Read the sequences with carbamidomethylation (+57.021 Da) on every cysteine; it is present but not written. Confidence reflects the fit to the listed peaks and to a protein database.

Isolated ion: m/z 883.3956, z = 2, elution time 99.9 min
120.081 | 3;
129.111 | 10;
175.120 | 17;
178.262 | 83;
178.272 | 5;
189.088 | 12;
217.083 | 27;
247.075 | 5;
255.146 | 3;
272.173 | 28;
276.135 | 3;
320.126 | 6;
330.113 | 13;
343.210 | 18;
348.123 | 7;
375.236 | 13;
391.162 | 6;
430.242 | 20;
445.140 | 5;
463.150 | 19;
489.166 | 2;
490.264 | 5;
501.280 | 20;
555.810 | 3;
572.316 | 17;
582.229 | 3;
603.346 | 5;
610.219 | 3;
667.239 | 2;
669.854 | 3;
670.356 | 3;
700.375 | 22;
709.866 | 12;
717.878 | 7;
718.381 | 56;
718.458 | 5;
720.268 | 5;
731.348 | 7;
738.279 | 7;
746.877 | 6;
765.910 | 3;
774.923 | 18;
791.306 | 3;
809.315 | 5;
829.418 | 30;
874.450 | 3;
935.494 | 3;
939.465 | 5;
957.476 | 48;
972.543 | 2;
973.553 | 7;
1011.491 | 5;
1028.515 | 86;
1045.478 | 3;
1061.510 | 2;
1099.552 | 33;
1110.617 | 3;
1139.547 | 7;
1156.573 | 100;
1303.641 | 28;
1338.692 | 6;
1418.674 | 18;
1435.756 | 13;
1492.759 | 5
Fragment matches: [(1156.57, "y12"), (1028.52, "y10"), (957.48, "y9"), (1099.55, "y11"), (829.42, "y8"), (1303.64, "y13"), (272.17, "y2"), (217.08, "b2"), (700.38, "y7"), (501.28, "y5"), (430.24, "y4"), (463.15, "b4"), (343.21, "y3"), (1418.67, "y14"), (572.32, "y6"), (175.12, "y1"), (330.11, "b3-H2O"), (189.09, "a2"), (1139.55, "y12-NH3"), (738.28, "b7"), (348.12, "b3"), (391.16, "DFGA internal"), (320.13, "a3"), (939.47, "y9-H2O"), (445.14, "b4-H2O"), (1011.49, "y10-NH3"), (247.08, "MD internal"), (720.27, "b7-H2O"), (809.32, "b8"), (791.31, "b8-H2O"), (255.15, "y2-NH3"), (610.22, "b5"), (120.08, "imm(F)"), (582.23, "a5"), (276.14, "FGA internal"), (667.24, "b6")]
Match: DTMDFGAAQEQAASAPR
Confidence: firm
Modifications: none
Molecular formula: C72H112N22O28S
Monoisotopic mass: 1764.7737 Da
Intensity explained: 69%
Protein's organism: Rhizobium etli
Cleavage: one end was not made by the enzyme

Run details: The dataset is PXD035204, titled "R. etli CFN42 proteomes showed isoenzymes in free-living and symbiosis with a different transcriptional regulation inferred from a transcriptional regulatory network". Taxon: Rhizobium etli CFN 42. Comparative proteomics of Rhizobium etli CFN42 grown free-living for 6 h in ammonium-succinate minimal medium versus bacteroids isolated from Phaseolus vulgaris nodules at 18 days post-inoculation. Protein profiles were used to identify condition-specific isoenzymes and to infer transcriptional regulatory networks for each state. Sample details: strain: CFN42; material: bacteroids from root nodules; setting: symbiosis with Phaseolus vulgaris; time: 18 days post-inoculation. Proteins were cut into peptides with trypsin. Run on LTQ, fragmented with HCD.